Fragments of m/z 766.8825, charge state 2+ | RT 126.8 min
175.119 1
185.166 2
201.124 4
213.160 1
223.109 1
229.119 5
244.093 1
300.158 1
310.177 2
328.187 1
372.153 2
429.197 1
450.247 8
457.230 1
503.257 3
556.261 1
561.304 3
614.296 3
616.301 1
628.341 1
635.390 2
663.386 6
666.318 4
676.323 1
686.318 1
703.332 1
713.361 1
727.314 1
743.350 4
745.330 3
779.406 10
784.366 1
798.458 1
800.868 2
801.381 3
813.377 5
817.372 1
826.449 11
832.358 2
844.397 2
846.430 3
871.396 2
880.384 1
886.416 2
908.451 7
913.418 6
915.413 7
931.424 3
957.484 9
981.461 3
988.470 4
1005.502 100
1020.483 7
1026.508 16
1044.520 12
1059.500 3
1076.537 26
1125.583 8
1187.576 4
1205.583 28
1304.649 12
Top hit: EVVEAPELTDFGAR, almost certain, 99%
PTMs: none
Matched intensity: 61%
Backbone bonds with an ion: 9 of 13
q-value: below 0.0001
Protein: Uncharacterized protein (BN1205_045230, V4ZLT7)
Stretches of unproven order: E1-V2, T9-D10, F11-A13
Fragment assignments:
mz,ion
175.119,y1
201.124,a2
229.119,b2
300.158,internal-VEA
310.177,b3-H2O
328.187,b3
450.247,y4
457.230,b4
503.257,y9 2+
556.261,internal-PELTD
666.318,y6
703.332,internal-PELTDF
779.406,y7
908.451,y8
988.470,y9-NH3
1005.502,y9
1076.537,y10
1187.576,y11-H2O
1205.583,y11
1304.649,y12
Another precursor seems to contribute: LVELAHYMSVQDGA, 2+, precursor 766.87. Ions: b2 213.160, b6 663.386, b7 826.449, b8 957.484, b9 1044.520

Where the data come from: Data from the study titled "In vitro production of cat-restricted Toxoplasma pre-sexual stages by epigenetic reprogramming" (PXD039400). Species in the dataset: Homo sapiens and Toxoplasma gondii RH. The study tests whether the transcription factors AP2XII-1 and AP2XI-2 repress merozoite genes in Toxoplasma tachyzoites. Human fibroblasts were infected with an RH strain in which both factors carry auxin-inducible degrons. The cells were treated with indole-3-acetic acid for 24, 32 or 48 h or mock-treated, and whole-proteome changes were measured in three biological replicates per condition. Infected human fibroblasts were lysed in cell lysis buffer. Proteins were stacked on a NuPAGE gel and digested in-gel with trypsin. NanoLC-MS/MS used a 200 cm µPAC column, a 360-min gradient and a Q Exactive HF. The sample: strain: RH AP2XII-1 mAID / AP2XI-2 mAID; material: infected human foreskin fibroblast cells; genotype: AP2XII-1 and AP2XI-2 conditional double knockdown (auxin-inducible degron); treatment: indole-3-acetic acid (AP2 depletion); time: 48 h; medium: DMEM with 10% fetal bovine serum. Digestion enzyme: trypsin. Acquired on Q Exactive HF.